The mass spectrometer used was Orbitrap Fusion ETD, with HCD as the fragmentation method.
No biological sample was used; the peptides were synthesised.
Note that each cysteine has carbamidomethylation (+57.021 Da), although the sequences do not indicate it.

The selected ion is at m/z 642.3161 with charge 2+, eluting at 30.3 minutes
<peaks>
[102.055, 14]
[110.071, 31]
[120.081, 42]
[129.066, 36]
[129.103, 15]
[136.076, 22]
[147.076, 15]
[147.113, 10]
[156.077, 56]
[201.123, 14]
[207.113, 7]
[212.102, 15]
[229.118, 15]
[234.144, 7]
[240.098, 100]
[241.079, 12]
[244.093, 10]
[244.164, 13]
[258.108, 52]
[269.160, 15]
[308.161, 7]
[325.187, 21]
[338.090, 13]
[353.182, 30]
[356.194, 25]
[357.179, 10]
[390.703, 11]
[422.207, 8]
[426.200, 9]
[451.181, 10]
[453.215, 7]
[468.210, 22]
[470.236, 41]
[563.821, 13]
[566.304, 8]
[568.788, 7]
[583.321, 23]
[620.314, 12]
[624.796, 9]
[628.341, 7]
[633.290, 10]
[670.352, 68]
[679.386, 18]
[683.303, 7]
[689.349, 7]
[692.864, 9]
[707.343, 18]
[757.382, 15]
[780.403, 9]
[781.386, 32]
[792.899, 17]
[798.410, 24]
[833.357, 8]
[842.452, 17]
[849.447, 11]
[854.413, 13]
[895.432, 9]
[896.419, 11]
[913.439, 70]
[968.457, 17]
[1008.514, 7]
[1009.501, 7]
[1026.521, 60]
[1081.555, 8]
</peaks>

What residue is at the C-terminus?
Histidine, i.e. H.

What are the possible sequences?
EQLDQSLNSLH [99%]

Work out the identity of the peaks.
102.055,a1
110.071,imm. H
156.077,y1
201.123,int. SL
229.118,int. LD
240.098,b2-H2O
241.079,b2-NH3
244.093,int. DQ
258.108,b2
269.160,y2
353.182,b3-H2O
356.194,y3
357.179,int. QLD
390.703,y7-H2O^2
468.210,b4-H2O
470.236,y4
568.788,y10-H2O^2
583.321,y5
670.352,y6
683.303,b6-H2O
780.403,y7-H2O
781.386,y7-NH3
798.410,y7
895.432,y8-H2O
913.439,y8
1008.514,y9-H2O
1009.501,y9-NH3
1026.521,y9